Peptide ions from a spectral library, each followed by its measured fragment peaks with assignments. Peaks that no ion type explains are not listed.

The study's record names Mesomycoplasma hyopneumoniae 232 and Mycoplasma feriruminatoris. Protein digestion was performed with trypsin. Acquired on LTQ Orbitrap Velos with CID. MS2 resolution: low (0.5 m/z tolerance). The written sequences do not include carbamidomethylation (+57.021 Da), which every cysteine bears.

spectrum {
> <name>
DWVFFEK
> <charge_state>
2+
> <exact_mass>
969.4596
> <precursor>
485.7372
824.40 17 <b6>
670.36 274 <y5 M+1>
669.41 1000 <y5>
571.31 130 <y4 M+1>
570.30 545 <y4>
548.25 19 <b4>
428.16 24 <y6^2>
424.26 11 <y3 M+1>
423.21 73 <y3>
402.21 18 <b3 M+1>
401.16 114 <b3>
383.07 30 <b3-H2O>
302.09 418 <b2>
284.08 243 <b2-H2O>
274.07 228 <a2>
}
Conf.: confident

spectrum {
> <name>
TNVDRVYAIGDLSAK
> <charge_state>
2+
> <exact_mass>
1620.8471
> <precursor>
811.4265
1476.83 124 <b14 M+1>
1475.70 201 <b14>
1405.63 112 <b13 M+1>
1404.75 238 <b13>
1318.68 167 <b12 M+1>
1317.62 279 <b12>
1205.57 402 <b11 M+1>
1204.55 1000 <b11>
1192.67 73 <y11>
1089.52 139 <b10>
1036.40 109 <y10>
1033.57 281 <b9 M+1>
1032.54 705 <b9>
937.53 113 <y9>
920.49 175 <b8 M+1>
919.55 519 <b8>
849.41 96 <b7 M+1>
848.51 306 <b7>
774.55 337 <y8>
760.88 83 <y14^2>
704.43 102 <y7 M+1>
703.42 281 <y7>
685.43 155 <b6>
596.92 376 <y11^2>
590.34 291 <y6>
586.30 123 <b5>
572.32 70 <y6-H2O>
418.25 381 <y4>
305.17 137 <y3>
}
Conf.: probable

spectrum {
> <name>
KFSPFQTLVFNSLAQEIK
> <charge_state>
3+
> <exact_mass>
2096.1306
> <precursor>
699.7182
1148.74 105 <y10>
1050.56 175 <y9 M+1>
1049.65 510 <y9>
1048.74 295 <b9>
1032.65 238 <y9-NH3>
1031.66 121 <y9-H2O or b9-NH3>
976.37 1000 <b17^2>
967.26 153 <b17-H2O^2>
950.56 125 <b8 M+1>
949.59 254 <b8>
919.80 132 <b16^2>
903.47 201 <y8 M+1>
902.57 468 <y8>
884.59 111 <y8-H2O>
868.33 85 <y15^2>
855.17 214 <b15^2>
837.39 67 <b7 M+1>
836.48 128 <b7>
819.65 106 <y14^2>
818.52 68 <b7-H2O>
789.49 216 <y7 M+1>
788.48 328 <y7>
782.18 169 <b14-H2O^2>
755.74 249 <b13^2>
735.44 64 <b6>
655.61 149 <b11^2>
631.38 70 <y11^2>
607.31 59 <b5>
598.59 197 <b10^2>
589.34 343 <y5 M+1>
588.34 674 <y5>
575.03 56 <y10^2>
525.05 275 <b9^2>
518.32 79 <y4 M+1>
517.28 279 <y4>
500.35 91 <y4-NH3>
442.39 64 <b4-H2O>
418.95 95 <b7^2>
389.33 83 <y3>
}
Conf.: confident

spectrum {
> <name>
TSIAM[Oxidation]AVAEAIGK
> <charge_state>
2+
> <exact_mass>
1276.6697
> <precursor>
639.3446
1090.63 70 <y11 M+1>
1089.64 168 <y11>
1075.58 140 <b11 M+1>
1074.58 228 <b11>
977.55 254 <y10 M+1>
976.54 987 <y10>
962.45 46 <b10 M+1>
961.40 135 <b10>
943.51 71 <b10-H2O>
906.48 164 <y9 M+1>
905.47 756 <y9>
890.48 67 <b9>
872.39 88 <b9-H2O>
761.48 72 <b8>
759.42 246 <y8 M+1>
758.45 1000 <y8>
743.31 78 <b8-H2O>
691.56 45 <b7 M+1>
690.47 123 <b7>
688.47 151 <y7 M+1>
687.38 682 <y7>
672.29 199 <b7-H2O>
591.39 107 <b6>
589.39 160 <y6 M+1>
588.39 997 <y6>
573.28 142 <b6-H2O>
571.28 80 <y6-NH3>
545.39 566 <y11^2>
520.27 61 <b5>
518.37 62 <y5 M+1>
517.24 291 <y5>
502.24 185 <b5-H2O>
488.90 220 <y10^2>
453.34 138 <y9^2>
388.22 206 <y4>
373.21 94 <b4>
355.12 69 <b4-H2O>
317.18 83 <y3>
302.11 68 <b3>
204.06 159 <y2>
187.11 64 <y2-NH3>
}
Conf.: confident

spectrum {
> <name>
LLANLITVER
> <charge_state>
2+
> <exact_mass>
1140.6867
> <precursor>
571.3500
1028.59 30 <y9>
916.54 321 <y8 M+1>
915.55 745 <y8>
898.55 77 <y8-NH3>
897.60 28 <y8-H2O>
845.57 95 <y7 M+1>
844.54 303 <y7>
820.56 40 <b8-H2O>
731.46 50 <y6 M+1>
730.48 238 <y6>
722.44 56 <b7-NH3>
639.58 29 <b6 M+1>
638.51 94 <b6>
622.45 34 <b6-NH3 M+1>
621.42 164 <b6-NH3>
618.44 253 <y5 M+1>
617.38 1000 <y5>
526.38 38 <b5 M+1>
525.33 264 <b5>
509.37 72 <b5-NH3 M+1>
508.30 326 <b5-NH3>
505.34 141 <y4 M+1>
504.31 708 <y4>
497.34 92 <a5>
413.25 43 <b4 M+1>
412.24 128 <b4>
404.25 27 <y3 M+1>
403.26 127 <y3>
396.23 24 <b4-NH3 M+1>
395.21 96 <b4-NH3>
384.26 23 <a4>
304.18 59 <y2>
298.24 61 <b3>
227.13 177 <b2>
199.12 151 <a2>
}
Conf.: confident

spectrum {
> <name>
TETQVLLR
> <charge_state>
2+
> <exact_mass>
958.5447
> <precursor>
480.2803
786.51 25 <b7 M+1>
785.47 39 <b7>
767.44 46 <b7-H2O>
730.47 252 <y6 M+1>
729.47 1000 <y6>
673.39 22 <b6 M+1>
672.35 83 <b6>
655.45 25 <b6-H2O M+1>
654.41 56 <b6-H2O>
629.46 77 <y5 M+1>
628.42 305 <y5>
560.33 22 <b5 M+1>
559.33 113 <b5>
541.33 60 <b5-H2O>
501.36 69 <y4 M+1>
500.36 347 <y4>
402.28 70 <y3 M+1>
401.28 393 <y3>
365.26 179 <y6^2>
356.33 458 <y6-H2O^2>
332.18 47 <b3>
288.16 212 <y2>
270.19 25 <y2-H2O>
231.06 325 <b2>
203.06 159 <a2>
175.07 67 <y1>
}
Conf.: confident